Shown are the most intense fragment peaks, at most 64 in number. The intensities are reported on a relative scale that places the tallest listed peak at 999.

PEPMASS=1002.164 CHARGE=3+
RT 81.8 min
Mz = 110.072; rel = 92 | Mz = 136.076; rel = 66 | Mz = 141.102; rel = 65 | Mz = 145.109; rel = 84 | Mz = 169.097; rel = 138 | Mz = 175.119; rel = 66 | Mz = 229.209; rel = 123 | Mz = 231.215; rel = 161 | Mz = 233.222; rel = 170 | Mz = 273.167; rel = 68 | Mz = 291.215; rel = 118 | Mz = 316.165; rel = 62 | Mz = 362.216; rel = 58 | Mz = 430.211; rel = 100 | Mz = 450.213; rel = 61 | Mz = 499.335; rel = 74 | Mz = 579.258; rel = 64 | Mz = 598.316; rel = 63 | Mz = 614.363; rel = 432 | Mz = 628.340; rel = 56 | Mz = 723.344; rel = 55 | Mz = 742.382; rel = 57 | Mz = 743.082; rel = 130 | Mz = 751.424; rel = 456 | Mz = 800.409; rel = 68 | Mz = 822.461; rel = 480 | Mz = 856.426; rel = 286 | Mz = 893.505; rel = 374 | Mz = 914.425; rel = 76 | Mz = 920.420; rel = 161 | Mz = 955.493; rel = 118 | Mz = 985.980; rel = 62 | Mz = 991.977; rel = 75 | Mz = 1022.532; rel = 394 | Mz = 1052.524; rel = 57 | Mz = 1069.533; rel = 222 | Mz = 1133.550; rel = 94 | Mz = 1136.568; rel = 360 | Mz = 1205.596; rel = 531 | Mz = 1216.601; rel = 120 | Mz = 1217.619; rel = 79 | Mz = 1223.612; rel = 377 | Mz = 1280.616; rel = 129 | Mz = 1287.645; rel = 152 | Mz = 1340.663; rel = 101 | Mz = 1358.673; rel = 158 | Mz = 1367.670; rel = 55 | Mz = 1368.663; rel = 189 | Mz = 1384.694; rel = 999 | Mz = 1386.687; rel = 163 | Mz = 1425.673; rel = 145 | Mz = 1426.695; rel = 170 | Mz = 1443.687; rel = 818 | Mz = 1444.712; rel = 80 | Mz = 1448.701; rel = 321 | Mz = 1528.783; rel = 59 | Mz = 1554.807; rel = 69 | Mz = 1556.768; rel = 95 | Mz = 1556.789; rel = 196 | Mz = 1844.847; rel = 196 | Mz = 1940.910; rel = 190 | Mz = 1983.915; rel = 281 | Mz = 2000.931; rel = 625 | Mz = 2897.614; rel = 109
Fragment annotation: 175.119 = y1 | 450.213 = y3 | 579.258 = y4 | 920.420 = y7 | 1133.550 = y9 | 1280.616 = y10 | 1448.701 = y12 | 991.977 = y17++ | 273.167 = b1 | 499.335 = b3 | 614.363 = b4 | 751.424 = b5 | 822.461 = b6 | 893.505 = b7 | 1022.532 = b8 | 1136.568 = b9 | 1223.612 = b10 | 1386.687 = b11 | 1443.687 = b12 | 1556.789 = b13 | 628.340 = y5-CH4SO | 742.382 = y6-CH4SO | 856.426 = y7-CH4SO | 955.493 = y8-CH4SO | 1069.533 = y9-CH4SO | 1287.645 = y11-CH4SO | 1384.694 = y12-CH4SO | 1554.807 = y14-CH4SO | 1205.596 = b10-H2O | 1368.663 = b11-H2O | 1425.673 = b12-H2O | 1426.695 = b12-NH3 | 1528.783 = a13 | 141.102 = PA-CO internal | 169.097 = PA internal | 316.165 = PAF internal | 430.211 = PAFN internal | 110.072 = immonium H | 136.076 = immonium Y | 145.109 = cleaved tag
Top hit: [iTRAQ4plex]-QLLDHAAENSYGLPAFNVNNLEQM[Oxidation]R (0.99)
Elemental formula: C127[13C]3H202N37[15N]O42S; Calculated monoisotopic mass: 3003.4631 Da; Cleavages seen: 18 of 24; Protein's organism: Neisseria gonorrhoeae; Observed mass: 3003.470 Da; Residues whose order the peaks leave open: P14-A15, N17-V18, N19-L21, Q23-M24

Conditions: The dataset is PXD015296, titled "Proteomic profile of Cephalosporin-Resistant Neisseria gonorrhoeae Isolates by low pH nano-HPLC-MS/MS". The sample derives from Neisseria gonorrhoeae. Proteins were subjected to digestion with trypsin. Acquisition instrument: Q Exactive.